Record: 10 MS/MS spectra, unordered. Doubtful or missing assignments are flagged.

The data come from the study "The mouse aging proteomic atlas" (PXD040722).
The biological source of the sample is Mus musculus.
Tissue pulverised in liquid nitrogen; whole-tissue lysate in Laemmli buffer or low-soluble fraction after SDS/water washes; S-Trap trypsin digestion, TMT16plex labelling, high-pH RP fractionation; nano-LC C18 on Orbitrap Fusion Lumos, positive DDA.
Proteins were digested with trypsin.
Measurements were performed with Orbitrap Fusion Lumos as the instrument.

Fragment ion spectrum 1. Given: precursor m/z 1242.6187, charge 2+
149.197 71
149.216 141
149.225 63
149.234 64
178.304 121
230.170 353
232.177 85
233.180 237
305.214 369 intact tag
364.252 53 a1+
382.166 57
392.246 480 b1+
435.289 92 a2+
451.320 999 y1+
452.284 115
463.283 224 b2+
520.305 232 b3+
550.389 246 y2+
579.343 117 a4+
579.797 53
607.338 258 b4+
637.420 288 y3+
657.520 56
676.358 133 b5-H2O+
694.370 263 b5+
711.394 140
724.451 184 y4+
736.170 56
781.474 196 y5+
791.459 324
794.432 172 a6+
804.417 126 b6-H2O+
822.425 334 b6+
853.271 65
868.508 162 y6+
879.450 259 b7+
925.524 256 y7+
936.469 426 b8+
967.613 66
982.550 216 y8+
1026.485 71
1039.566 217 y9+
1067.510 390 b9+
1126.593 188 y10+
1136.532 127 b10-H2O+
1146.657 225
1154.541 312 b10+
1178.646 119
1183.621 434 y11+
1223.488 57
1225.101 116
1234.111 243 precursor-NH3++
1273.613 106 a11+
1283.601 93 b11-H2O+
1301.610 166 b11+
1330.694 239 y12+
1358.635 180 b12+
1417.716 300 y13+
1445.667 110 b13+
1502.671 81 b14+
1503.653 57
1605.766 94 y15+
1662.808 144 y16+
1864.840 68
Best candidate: [+304.2071]-SAGSSQGGMSFGSGGGSGSSVK[+304.2071] [99%]

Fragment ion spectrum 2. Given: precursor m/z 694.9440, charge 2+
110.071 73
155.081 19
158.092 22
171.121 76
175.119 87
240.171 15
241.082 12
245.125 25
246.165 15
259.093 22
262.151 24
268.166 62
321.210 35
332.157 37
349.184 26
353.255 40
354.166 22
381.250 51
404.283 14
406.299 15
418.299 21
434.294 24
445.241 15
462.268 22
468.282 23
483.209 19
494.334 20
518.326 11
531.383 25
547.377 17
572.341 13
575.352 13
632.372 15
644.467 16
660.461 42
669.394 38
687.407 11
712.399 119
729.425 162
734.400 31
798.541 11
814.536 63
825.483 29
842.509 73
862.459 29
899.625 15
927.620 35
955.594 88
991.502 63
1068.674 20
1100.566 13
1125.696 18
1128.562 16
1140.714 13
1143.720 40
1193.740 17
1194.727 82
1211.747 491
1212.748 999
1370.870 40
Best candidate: unidentified

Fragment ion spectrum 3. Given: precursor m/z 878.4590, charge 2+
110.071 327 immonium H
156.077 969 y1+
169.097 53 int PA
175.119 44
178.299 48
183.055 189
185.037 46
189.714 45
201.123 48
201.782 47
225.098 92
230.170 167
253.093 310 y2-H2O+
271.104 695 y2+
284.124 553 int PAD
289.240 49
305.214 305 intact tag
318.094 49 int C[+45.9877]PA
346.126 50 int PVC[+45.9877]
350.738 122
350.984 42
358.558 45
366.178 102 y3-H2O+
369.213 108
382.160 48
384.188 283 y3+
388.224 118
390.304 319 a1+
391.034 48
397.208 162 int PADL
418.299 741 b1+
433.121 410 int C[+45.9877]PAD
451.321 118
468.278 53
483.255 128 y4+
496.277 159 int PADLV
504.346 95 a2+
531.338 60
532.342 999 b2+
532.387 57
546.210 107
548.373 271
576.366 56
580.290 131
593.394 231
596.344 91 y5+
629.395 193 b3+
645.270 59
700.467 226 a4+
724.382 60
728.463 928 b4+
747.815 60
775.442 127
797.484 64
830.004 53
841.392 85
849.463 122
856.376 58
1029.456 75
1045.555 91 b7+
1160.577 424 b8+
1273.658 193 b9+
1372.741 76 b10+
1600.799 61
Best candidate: [+304.2071]-INPVC[+45.9877]PADLVIDH [90%]

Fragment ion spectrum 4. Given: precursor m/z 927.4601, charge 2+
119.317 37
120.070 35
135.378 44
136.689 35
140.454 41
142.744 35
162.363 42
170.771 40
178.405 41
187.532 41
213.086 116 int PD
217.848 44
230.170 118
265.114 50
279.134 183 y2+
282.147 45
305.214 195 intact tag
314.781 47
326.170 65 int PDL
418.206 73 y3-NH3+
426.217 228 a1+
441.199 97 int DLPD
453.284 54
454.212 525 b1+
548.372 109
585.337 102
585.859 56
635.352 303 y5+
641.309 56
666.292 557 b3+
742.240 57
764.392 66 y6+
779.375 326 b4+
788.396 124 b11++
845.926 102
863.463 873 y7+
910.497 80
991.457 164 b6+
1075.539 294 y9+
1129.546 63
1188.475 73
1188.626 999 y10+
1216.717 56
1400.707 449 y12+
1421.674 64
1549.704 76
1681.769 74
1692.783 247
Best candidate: [+304.2071]-C[+45.9877]PDLPDVESLRPY [90%]

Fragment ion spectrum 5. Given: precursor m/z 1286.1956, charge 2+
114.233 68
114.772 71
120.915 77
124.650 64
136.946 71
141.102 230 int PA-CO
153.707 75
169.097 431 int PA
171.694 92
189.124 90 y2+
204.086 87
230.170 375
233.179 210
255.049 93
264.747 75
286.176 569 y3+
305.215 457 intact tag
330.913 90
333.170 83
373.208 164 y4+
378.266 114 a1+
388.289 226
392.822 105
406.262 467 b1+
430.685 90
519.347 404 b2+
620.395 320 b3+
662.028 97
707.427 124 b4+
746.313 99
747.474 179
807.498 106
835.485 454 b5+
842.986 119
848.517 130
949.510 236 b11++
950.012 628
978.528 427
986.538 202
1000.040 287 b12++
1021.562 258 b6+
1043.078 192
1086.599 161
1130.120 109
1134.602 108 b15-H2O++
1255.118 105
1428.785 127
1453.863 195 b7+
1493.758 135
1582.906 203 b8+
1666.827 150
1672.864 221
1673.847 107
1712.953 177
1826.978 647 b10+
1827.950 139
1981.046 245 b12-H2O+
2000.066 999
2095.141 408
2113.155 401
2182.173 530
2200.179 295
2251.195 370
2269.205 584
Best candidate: [+304.2071]-TITSQWK[+304.2071]EEDATLSSPAV [99%]

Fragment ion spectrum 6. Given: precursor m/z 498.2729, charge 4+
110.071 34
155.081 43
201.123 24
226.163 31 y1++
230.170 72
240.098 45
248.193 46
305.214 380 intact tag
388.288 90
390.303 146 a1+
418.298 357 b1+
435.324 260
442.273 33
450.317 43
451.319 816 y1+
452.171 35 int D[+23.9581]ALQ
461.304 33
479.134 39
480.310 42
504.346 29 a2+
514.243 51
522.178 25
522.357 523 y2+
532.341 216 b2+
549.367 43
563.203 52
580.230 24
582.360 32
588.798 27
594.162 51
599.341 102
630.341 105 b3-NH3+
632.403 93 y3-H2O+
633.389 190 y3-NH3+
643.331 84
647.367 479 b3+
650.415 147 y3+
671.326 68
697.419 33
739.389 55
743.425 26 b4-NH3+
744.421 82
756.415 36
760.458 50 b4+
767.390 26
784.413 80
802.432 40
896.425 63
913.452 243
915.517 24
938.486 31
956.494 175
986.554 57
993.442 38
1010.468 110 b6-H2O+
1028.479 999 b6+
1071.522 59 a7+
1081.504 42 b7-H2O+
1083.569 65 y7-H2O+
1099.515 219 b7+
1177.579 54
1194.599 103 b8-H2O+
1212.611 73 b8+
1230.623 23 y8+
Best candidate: [+304.2071]-LNDLEDALQQAK[+304.2071] plus an aluminium ion in place of three protons (+23.958 Da), site not determined [90%]

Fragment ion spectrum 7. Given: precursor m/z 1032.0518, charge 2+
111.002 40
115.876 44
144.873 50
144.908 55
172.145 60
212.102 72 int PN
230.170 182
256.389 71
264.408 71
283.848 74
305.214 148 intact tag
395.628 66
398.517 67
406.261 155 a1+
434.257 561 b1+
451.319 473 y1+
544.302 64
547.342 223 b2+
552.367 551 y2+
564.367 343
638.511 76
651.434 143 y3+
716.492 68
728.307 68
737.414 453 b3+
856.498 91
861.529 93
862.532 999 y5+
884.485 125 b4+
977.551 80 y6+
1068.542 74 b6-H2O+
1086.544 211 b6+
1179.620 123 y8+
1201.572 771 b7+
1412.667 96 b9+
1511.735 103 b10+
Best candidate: [+304.2071]-ELW[+3.9949]FSDDPNVTK[+304.2071] [90%]

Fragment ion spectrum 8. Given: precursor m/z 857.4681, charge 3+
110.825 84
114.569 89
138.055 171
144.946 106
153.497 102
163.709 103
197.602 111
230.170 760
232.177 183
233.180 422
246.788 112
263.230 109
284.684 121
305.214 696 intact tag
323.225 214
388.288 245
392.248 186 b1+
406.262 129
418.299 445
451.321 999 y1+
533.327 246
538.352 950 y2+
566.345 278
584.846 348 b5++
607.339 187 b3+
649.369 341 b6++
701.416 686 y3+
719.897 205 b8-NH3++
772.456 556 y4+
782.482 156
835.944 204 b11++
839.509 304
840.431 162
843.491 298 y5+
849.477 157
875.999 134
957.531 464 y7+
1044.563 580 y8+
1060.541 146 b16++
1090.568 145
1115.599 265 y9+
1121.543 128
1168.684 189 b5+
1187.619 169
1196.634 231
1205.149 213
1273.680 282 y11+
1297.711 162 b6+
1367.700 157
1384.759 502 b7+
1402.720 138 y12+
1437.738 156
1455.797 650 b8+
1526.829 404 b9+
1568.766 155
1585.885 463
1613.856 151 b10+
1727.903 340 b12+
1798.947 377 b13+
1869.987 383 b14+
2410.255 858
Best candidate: [+304.2071]-SSQK[+304.2071]EESAASGGAAYSK[+304.2071] [99%]

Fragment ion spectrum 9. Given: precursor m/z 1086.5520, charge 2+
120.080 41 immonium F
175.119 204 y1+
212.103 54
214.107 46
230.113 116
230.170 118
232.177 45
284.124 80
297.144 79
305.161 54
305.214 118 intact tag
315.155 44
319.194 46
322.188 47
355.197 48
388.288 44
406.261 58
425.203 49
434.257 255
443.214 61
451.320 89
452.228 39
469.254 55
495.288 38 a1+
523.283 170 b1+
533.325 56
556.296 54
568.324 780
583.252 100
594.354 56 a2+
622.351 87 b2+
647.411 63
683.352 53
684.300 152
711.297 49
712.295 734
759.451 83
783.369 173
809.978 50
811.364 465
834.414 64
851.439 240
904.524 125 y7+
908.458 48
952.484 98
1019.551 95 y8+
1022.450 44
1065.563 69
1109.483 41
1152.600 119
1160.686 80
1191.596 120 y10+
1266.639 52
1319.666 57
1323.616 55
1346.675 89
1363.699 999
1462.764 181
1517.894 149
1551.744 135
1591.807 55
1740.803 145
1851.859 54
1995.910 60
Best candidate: [+304.2071]-W[+31.9898]VPFDGDDIQLEFVR [40%]

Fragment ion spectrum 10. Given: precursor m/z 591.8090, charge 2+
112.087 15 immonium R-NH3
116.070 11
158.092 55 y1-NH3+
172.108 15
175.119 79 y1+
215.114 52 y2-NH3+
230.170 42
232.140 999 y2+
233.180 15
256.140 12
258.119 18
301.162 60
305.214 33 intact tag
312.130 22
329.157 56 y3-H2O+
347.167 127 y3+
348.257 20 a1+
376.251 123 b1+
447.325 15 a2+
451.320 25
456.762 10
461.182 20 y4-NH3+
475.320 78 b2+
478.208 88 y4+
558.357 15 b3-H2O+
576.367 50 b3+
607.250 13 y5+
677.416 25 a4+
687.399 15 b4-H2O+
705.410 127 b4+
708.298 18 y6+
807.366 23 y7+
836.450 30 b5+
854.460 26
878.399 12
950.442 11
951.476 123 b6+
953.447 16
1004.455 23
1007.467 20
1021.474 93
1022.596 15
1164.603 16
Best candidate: [+304.2071]-AVTEMN[+0.9840]GR [99%]